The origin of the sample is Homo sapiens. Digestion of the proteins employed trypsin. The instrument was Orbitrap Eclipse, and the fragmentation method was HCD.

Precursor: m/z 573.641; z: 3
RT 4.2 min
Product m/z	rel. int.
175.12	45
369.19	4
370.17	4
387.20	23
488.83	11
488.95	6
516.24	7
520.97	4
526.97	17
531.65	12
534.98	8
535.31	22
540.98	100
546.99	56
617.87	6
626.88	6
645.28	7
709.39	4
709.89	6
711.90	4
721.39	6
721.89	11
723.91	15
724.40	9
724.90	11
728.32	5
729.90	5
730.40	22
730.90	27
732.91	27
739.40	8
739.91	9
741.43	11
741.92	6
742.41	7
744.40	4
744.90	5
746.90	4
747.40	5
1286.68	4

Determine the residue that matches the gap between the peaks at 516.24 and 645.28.
It works out to 129.04, which fits glutamate (E) (residue mass 129.04).

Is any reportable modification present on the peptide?
Yes. On the peptide: a TMTpro tag on the N-terminus, a TMTpro tag on K1 and phosphorylation on T3.

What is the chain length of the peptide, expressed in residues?
Residues: 8.

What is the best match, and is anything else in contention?
  (+304.21)-K(+304.21)RT(+79.97)EEPDR, probability 99%

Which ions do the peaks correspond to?
y1 175.12, y3-H2O 369.19, y3-NH3 370.17, y3 387.20, b3-H3PO4(2+) 488.83, y4 516.24, prec-H3PO4(3+) 540.98, b5-H3PO4(2+) 617.87, y5 645.28, b7-H3PO4(2+) 723.91, y6-H3PO4 728.32

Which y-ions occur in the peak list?
y1, y3, y4 and y5.

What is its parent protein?
Luc7-like protein 3 (LUC7L3, O95232), residues 236 to 243.